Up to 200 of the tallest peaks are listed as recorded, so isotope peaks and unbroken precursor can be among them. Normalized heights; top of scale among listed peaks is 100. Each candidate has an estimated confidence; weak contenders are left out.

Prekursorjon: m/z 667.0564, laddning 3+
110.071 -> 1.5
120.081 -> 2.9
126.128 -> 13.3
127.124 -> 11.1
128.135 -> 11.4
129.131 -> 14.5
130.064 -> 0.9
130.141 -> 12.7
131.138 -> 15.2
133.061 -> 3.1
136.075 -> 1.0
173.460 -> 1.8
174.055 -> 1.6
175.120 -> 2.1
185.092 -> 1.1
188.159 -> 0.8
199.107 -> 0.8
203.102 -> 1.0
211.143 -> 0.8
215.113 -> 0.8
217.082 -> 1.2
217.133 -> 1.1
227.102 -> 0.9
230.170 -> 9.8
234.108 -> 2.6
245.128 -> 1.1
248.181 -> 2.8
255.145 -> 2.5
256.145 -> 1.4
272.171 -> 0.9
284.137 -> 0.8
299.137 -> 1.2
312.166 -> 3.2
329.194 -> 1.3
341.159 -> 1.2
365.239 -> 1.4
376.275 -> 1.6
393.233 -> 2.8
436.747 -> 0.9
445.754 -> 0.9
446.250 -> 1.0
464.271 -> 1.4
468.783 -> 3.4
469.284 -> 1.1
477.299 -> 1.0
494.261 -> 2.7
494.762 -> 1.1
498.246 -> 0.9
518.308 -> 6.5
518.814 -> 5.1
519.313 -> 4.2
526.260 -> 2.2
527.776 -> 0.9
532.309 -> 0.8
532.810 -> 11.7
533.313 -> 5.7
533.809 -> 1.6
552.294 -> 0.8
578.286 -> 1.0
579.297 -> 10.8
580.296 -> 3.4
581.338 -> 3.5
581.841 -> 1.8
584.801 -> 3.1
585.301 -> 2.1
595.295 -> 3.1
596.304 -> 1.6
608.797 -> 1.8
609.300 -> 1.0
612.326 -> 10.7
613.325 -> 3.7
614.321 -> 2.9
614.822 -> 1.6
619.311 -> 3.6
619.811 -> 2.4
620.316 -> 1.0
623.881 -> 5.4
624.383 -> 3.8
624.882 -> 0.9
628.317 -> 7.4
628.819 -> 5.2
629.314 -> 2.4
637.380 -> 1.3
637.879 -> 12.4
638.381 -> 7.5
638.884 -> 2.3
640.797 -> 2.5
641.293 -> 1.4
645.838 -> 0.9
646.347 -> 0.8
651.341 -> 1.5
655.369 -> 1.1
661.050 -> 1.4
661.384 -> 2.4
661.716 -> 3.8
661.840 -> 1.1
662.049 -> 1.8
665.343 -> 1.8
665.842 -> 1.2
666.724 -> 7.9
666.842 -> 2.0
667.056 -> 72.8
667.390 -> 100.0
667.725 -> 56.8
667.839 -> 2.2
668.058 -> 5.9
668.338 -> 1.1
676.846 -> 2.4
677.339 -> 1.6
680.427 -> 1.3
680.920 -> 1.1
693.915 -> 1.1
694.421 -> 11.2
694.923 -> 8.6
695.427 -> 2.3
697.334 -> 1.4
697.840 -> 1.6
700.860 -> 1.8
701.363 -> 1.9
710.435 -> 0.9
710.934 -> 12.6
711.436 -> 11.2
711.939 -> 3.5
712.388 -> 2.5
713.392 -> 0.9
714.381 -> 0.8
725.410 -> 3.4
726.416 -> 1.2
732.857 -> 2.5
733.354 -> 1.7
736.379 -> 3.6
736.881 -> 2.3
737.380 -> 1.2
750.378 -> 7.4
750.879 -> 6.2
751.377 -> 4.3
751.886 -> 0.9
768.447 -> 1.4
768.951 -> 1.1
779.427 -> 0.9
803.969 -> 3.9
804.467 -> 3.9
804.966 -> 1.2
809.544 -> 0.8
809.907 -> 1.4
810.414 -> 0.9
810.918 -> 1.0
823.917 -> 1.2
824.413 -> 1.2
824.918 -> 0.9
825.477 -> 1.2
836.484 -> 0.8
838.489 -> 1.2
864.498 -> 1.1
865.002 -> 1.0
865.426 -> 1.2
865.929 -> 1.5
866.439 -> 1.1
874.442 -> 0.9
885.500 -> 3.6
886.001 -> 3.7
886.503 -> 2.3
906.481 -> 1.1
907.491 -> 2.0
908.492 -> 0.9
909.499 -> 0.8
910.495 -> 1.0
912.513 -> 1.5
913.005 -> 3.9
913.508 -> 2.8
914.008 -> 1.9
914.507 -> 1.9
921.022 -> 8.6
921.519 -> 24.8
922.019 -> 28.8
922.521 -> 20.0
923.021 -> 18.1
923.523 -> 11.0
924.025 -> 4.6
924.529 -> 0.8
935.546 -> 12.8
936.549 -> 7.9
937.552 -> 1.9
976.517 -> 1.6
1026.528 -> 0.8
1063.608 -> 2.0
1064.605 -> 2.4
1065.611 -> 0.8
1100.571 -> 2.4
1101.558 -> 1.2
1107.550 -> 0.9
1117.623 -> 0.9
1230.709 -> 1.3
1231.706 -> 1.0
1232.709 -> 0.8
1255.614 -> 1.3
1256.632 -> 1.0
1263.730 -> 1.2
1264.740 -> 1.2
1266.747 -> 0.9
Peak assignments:
* 175.120 = y1 +R
* 272.171 = y2 +P
* 329.194 = y3 +G
* 612.326 = y5 +PW
* 725.410 = y6 +I
* 838.489 = y7 +I
* 935.546 = y8 +P
* 1063.608 = y9 +Q
* 532.309 = y9^2
* 710.934 = y10^2 +K(tmt)
* 768.447 = y11^2 +D
* 803.969 = y12^2 +A
* 393.233 = b1 +(tmt)-Y
* 464.271 = b2 +A
* 579.297 = b3 +D
* 468.783 = b4^2 +K(tmt)
* 1064.605 = b5 +Q
* 532.810 = b5^2
* 581.338 = b6^2 +P
* 637.879 = b7^2 +I
* 694.421 = b8^2 +I
* 864.498 = b11^2 +PWG
* 255.145 = y2-NH3
* 312.166 = y3-NH3
* 498.246 = y4-NH3
* 595.295 = y5-NH3
* 365.239 = a1
* 661.050 = precursor-H2O^3
* 661.384 = precursor-NH3^3
* 667.056 = precursor^3
* 211.143 = int PI
* 256.145 = int PW-CO
* 284.137 = int PW
* 341.159 = int PWG
* 136.075 = Imm-Y
* 230.170 = whole tag
* 126.128 = reporter
* 127.124 = reporter
* 128.135 = reporter
* 129.131 = reporter
* 130.141 = reporter
* 131.138 = reporter
* 469.284 = b4^2 13C
* 533.313 = b5^2 13C
* 533.809 = b5^2 13C2
* 580.296 = b3 13C
* 581.841 = b6^2 13C
* 596.304 = y5-NH3 13C
* 613.325 = y5 13C
* 638.381 = b7^2 13C
* 638.884 = b7^2 13C2
* 661.716 = precursor-NH3^3 13C
* 662.049 = precursor-NH3^3 13C2
* 667.390 = precursor^3 13C
* 667.725 = precursor^3 13C2
* 668.058 = precursor^3 13C3
* 694.923 = b8^2 13C
* 695.427 = b8^2 13C2
* 711.436 = y10^2 13C
* 711.939 = y10^2 13C2
* 726.416 = y6 13C
* 768.951 = y11^2 13C
* 804.467 = y12^2 13C
* 804.966 = y12^2 13C2
* 865.002 = b11^2 13C
* 936.549 = y8 13C
* 937.552 = y8 13C2
* 1065.611 = b5 13C
First choice: (tmt)-YADK(tmt)QPIIPWGPR [very strong]
PTMs: a TMT 6/10/11-plex tag on the N-terminus and a TMT 6/10/11-plex tag on K4 | Theoretical neutral mass: 1998.1457 Da

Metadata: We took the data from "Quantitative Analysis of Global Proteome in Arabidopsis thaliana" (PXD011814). The sample comes from Arabidopsis thaliana. Quantitative proteomics of Arabidopsis thaliana seedlings comparing the gr1 mutant with wild type. Samples were TMT 6-plex labelled, pooled and fractionated by high pH reverse-phase HPLC, so each run is one fraction of the mixed sample. Conditions of this sample: material: seedling. Proteins were subjected to digestion with trypsin. How were the spectra acquired? On Q Exactive, using HCD.